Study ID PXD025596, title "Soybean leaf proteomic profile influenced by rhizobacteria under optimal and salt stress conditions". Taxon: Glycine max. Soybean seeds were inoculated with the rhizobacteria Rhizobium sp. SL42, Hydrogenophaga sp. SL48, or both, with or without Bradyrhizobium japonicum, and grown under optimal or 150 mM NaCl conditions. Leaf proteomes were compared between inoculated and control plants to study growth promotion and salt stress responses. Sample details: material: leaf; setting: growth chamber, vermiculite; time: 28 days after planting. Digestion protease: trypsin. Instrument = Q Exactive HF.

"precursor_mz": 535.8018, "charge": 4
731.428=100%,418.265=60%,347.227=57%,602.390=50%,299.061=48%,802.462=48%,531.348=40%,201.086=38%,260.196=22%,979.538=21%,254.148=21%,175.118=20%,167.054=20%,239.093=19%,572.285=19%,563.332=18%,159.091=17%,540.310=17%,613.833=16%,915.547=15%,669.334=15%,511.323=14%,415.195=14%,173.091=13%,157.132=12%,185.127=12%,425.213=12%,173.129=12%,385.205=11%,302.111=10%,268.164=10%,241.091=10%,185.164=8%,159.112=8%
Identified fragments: y2 (260.196); y3 (347.227); y4 (418.265); y5 (531.348); y6 (602.390); y7 (731.428); y8 (802.462); y9 (915.547); b5 (563.332); b9 (979.538); internal IA-CO (157.132); internal AE-CO (173.091); internal IA (185.127); internal AE (201.086); internal IAEA (385.205)
ID: KPLSHPTFAVM(ox)IAEAIASLK
Probability: 0.99
Other candidates: -
Modifications: oxidation on M11; Molecular formula: C98H162N24O27S; Bonds covered: 10 of 19; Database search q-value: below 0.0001; Protein match: H15 domain-containing protein (LOC100810590, C6TI08); Residues: 17-36; Precursor neutral mass: 2139.178 Da